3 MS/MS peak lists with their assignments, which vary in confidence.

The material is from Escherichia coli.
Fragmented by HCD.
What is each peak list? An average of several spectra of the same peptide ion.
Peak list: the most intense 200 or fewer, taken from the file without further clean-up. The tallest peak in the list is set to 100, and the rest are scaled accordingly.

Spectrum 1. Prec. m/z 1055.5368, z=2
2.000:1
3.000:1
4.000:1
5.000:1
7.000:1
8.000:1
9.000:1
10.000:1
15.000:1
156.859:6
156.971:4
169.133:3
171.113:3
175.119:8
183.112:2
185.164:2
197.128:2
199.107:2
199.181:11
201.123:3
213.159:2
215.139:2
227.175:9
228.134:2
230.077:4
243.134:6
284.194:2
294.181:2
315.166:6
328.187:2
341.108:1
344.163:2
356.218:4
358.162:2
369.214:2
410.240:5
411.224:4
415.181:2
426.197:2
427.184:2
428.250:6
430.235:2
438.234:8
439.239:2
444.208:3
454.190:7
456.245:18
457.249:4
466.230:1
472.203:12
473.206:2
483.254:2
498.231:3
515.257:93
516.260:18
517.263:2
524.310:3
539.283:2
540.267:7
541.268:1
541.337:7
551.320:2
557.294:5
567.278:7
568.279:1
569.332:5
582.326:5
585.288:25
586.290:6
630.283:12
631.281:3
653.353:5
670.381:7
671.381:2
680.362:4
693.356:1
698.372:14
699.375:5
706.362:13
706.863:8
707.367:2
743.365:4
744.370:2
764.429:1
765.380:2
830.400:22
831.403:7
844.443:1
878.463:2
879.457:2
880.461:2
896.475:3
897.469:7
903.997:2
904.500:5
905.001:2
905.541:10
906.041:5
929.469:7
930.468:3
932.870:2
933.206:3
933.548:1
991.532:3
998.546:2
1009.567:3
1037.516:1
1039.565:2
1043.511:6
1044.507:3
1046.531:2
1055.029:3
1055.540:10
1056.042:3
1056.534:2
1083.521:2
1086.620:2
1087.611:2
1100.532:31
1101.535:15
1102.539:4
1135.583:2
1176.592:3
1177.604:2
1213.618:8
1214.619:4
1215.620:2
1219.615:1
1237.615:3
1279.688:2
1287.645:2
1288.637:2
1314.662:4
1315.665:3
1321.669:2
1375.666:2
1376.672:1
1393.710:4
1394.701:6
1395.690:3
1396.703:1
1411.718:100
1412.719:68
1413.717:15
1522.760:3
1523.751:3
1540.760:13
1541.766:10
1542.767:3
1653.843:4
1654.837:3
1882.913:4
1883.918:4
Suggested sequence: ILGGDLEPTLGN[Deamidated]VSLDPNER (very high, 99%)
Explained intensity: 36%; Bond coverage: 12 of 19; Protein: Probable ATP-binding protein YbiT (ybiT, P0A9U3)
Assigned peaks:
y1 +R	175.119
y4 +PNE	515.257
y5 +D	630.283
y6 +L	743.365
y7 +S	830.400
y8 +V	929.469
b2 +IL	227.175
b3 +G	284.194
b5 +GD	456.245
b6 +L	569.332
b7 +E	698.372
b9 +PT	896.475
y4-NH3	498.231
y13-H2O	1394.701
b5-H2O	438.234
b6-H2O	551.320
b7-H2O	680.362
b9-H2O	878.463
a2	199.181
a5	428.250
a6	541.337
a7	670.381
precursor-H2O^2+	1046.531
precursor^2+	1055.540
internal LGG	228.134
internal GGD	230.077
internal DLE	358.162
internal PTLG	369.214
internal GDLE	415.181
b5-H2O isotope	439.239
b5 isotope	457.249
y4 isotope	516.260
y4 2nd isotope	517.263
y5 isotope	631.281
a7 isotope	671.381
b7 isotope	699.375
y6 isotope	744.370
y7 isotope	831.403
b9-H2O isotope	879.457
b9-H2O 2nd isotope	880.461
y8 isotope	930.468
precursor^2+ isotope	1056.042
precursor^2+ 2nd isotope	1056.534
y13-H2O isotope	1395.690
y13-H2O 2nd isotope	1396.703

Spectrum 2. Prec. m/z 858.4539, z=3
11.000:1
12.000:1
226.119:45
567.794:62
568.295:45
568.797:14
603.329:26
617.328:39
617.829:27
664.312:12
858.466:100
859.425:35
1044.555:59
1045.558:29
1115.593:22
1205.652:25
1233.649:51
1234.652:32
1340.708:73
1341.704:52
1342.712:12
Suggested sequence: IHRQIYEHGVPQAPLAVTGETEK (low, 60%)
Assigned peaks:
y6	664.312
y10	1044.555
y11 +A	1115.593
y13 +PQ	1340.708
b9^2+	567.794
b10 +V	1233.649
b10^2+	617.328
a10	1205.652
internal PQ	226.119
b9^2+ isotope	568.295
b9^2+ 2nd isotope	568.797
b10^2+ isotope	617.829
y10 isotope	1045.558
b10 isotope	1234.652
y13 isotope	1341.704
y13 2nd isotope	1342.712

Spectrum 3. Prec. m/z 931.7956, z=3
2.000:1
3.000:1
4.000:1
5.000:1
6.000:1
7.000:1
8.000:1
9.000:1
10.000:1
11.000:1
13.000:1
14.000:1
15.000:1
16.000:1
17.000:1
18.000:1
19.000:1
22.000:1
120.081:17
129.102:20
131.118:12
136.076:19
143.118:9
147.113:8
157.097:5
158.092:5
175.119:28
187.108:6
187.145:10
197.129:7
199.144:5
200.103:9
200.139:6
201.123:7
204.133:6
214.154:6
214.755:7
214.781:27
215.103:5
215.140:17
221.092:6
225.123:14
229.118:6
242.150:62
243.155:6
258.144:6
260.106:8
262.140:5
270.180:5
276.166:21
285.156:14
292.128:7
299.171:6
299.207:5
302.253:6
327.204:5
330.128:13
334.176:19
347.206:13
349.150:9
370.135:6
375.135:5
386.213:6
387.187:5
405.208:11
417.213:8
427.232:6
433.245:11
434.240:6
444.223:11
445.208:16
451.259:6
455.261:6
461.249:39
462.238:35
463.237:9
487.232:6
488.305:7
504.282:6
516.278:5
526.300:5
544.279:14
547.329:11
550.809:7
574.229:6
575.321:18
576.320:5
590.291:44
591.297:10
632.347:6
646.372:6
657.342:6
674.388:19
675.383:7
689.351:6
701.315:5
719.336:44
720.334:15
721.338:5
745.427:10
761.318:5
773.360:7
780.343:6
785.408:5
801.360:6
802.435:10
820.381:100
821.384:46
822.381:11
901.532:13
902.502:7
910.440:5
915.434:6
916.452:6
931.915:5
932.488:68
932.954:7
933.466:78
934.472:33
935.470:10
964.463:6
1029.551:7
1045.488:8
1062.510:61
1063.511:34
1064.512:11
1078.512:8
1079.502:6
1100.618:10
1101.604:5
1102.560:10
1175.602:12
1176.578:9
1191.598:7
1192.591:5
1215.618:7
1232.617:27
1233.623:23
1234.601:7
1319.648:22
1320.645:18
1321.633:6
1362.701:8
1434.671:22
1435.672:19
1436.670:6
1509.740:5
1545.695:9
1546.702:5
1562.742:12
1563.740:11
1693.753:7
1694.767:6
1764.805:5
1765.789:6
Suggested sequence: IQYGIVAGVQAMQDSGLEITEENATR (very high, 99%)
Explained intensity: 72%; Bond coverage: 22 of 25; Protein: 3-oxoacyl-[acyl-carrier-protein] synthase 2 (fabF, P0AAI5)
Assigned peaks:
y1 +R	175.119
y2 +T	276.166
y3 +A	347.206
y4 +N	461.249
y5 +E	590.291
y6 +E	719.336
y7 +T	820.381
y8 +I	933.466
y9 +E	1062.510
y10 +L	1175.602
y11 +G	1232.617
y12 +S	1319.648
y13 +D	1434.671
y14 +Q	1562.742
y15 +M	1693.753
y16 +A	1764.805
b2 +IQ	242.150
b3 +Y	405.208
b4 +G	462.238
b5 +I	575.321
b6 +V	674.388
b7 +A	745.427
b11	1100.618
y1-NH3	158.092
y6-H2O	701.315
y8-NH3	916.452
y9-NH3	1045.488
y14-NH3	1545.695
y14-NH3^2+	773.360
b2-NH3	225.123
b4-H2O	444.223
b4-NH3	445.208
a2	214.154
a4	434.240
a5	547.329
internal GV-CO	129.102
internal GV	157.097
internal IT-CO	187.145
internal IT-H2O	197.129
internal QA	200.103
internal IT	215.140
internal YG	221.092
internal SGL	258.144
internal MQ	260.106
internal GIV	270.180
internal GVQ	285.156
internal QY	292.128
internal VQA	299.171
internal VAGV	327.204
internal YGI	334.176
internal QYG	349.150
internal MQD	375.135
internal SGLE	387.187
internal YGIV	433.245
Imm-Y	136.076
b2 isotope	243.155
b4 isotope	463.237
b5 isotope	576.320
y5 isotope	591.297
b6 isotope	675.383
y6 isotope	720.334
y6 2nd isotope	721.338
y7 isotope	821.384
y7 2nd isotope	822.381
y8 isotope	934.472
y8 2nd isotope	935.470
y9 isotope	1063.511
y9 2nd isotope	1064.512
b11 isotope	1101.604
y11 isotope	1233.623
y12 isotope	1320.645
y12 2nd isotope	1321.633
y13 isotope	1435.672
y13 2nd isotope	1436.670
y14-NH3 isotope	1546.702
y14 isotope	1563.740
y15 isotope	1694.767
y16 isotope	1765.789